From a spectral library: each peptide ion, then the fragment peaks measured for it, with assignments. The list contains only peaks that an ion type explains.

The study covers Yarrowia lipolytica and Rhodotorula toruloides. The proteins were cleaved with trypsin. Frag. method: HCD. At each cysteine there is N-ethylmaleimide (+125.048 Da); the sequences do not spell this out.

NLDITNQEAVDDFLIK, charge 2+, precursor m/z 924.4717
147.11;7 [y1],
199.18;6 [int. LI-CO],
200.14;42 [a2],
211.11;8 [b2-NH3],
227.17;5 [int. LI],
228.13;76 [b2],
260.20;6 [y2],
343.16;60 [b3],
373.28;9 [y3],
428.25;9 [a4],
456.24;11 [b4],
520.35;10 [y4],
557.29;9 [b5],
635.37;9 [y5],
750.40;34 [y6],
849.47;21 [y7],
920.51;39 [y8],
1031.53;8 [y9-H2O],
1049.55;37 [y9],
1160.57;9 [y10-NH3],
1177.60;19 [y10],
1291.64;46 [y11],
1375.67;10 [y12-NH3],
1392.70;100 [y12],
1505.77;21 [y13],
1620.81;30 [y14]
P(correct): 99%